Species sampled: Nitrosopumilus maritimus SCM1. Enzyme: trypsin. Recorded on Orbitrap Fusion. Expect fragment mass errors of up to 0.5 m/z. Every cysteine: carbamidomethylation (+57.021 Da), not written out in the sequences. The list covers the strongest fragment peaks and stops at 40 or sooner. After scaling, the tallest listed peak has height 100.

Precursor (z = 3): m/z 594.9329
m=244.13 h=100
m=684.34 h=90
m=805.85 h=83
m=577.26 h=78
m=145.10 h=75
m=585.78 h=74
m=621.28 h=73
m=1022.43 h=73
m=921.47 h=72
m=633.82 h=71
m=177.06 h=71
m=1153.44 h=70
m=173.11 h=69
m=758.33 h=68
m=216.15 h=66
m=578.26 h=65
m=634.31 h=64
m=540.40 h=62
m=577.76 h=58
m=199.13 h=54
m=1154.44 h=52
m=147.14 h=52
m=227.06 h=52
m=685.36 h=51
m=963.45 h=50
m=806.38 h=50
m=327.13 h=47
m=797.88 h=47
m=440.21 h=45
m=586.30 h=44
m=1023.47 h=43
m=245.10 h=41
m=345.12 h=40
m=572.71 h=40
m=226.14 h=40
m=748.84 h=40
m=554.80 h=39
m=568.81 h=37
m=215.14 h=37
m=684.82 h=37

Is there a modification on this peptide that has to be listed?
None.

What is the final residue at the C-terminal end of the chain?
Residue: lysine (K).

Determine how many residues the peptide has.
Peptide length = 15 residues.

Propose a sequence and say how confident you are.
ATNETLMTYHDACQK
Estimated confidence: 99%
Alternative assignments: none

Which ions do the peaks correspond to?
y1+ +K = 147.14 | y5+ = 621.28 | y6+ +H = 758.33 | y7+ +Y = 921.47 | y8+ +T = 1022.43 | y9+ +M = 1153.44 | y9++ = 577.26 | y10++ +L = 633.82 | y11++ +T = 684.34 | y12++ +E = 748.84 | y13++ +N = 805.85 | b2+ +AT = 173.11 | a2+ = 145.10 | y8+ 13C = 1023.47 | y9+ 13C = 1154.44

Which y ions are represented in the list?
y1, y5, y6, y7, y8, y9, y10, y11, y12 and y13.

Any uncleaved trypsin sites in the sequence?
No.

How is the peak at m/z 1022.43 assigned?
Ion: y8+. m/z: 1022.43. Corresponds to the last 8 residues (TYHDACQK), charge 1+.

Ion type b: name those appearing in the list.
b2.